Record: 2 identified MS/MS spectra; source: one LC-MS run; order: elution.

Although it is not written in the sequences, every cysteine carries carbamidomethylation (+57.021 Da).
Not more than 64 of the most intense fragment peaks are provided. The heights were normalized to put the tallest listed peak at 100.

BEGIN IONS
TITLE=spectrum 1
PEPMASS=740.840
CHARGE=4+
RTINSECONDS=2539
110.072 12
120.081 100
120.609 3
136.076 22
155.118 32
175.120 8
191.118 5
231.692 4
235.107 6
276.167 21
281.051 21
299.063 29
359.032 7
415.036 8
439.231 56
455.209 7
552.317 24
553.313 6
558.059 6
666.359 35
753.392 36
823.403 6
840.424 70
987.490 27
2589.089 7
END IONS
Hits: {"(+42.01)-LSTEHSSVSEYHPADGYAFSSNIYTR": 0.90}
Elemental formula: C130H186N34O46 | Calculated monoisotopic mass: 2959.3260 Da | Backbone bonds with an ion: 8 of 25 | Source protein: Epidermal growth factor receptor kinase substrate 8 (EPS8, Q12929) | Observed mass: 2959.331 Da | Stretches of unproven order: L1-A18
Ions assigned:
110.072,immonium H
120.081,immonium F
136.076,immonium Y
175.120,y1
235.107,YA internal
276.167,y2
439.231,y3
552.317,y4
666.359,y5
753.392,y6
823.403,y7-NH3
840.424,y7
987.490,y8

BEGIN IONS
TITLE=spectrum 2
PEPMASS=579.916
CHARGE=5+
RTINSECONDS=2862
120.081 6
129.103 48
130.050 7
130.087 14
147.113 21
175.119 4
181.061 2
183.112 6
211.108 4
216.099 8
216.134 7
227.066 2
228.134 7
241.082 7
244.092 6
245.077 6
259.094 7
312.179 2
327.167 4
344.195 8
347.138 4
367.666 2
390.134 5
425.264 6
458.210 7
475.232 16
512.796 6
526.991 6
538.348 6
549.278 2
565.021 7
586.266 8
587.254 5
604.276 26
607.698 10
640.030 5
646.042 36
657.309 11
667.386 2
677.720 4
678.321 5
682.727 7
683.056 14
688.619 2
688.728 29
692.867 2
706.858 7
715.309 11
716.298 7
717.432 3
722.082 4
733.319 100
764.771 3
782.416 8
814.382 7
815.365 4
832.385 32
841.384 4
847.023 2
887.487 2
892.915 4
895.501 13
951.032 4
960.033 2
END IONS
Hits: {"KSQMEEVQDELIHRLTIGRSAAQKK": 0.90}
Elemental formula: C122H211N39O40S | Calculated monoisotopic mass: 2894.5396 Da | Backbone bonds with an ion: 10 of 24 | Source protein: Epidermal growth factor receptor kinase substrate 8 (EPS8, Q12929) | Observed mass: 2894.544 Da | Stretches of unproven order: K1-S2, E10-L11, I12-K24
Ions assigned:
129.103,y1-H2O
130.087,y1-NH3
147.113,y1
216.099,SQ internal
216.134,b2
227.066,DE-H2O internal
228.134,VQ internal
241.082,EE-H2O internal
244.092,QD internal
245.077,DE internal
259.094,EE internal
327.167,b3-NH3
344.195,b3
347.138,SQM internal
390.134,MEE internal
458.210,b4-NH3
475.232,b4
526.991,y14+++
586.266,b5-H2O
587.254,b5-NH3
604.276,b5
607.698,y16+++
646.042,y17+++
688.728,y18+++
715.309,b6-H2O
716.298,b6-NH3
733.319,b6
764.771,y20+++
814.382,b7-H2O
815.365,b7-NH3
832.385,b7

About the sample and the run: Species sampled: Homo sapiens. The protein sample was treated with trypsin for digestion. Fragmented using HCD.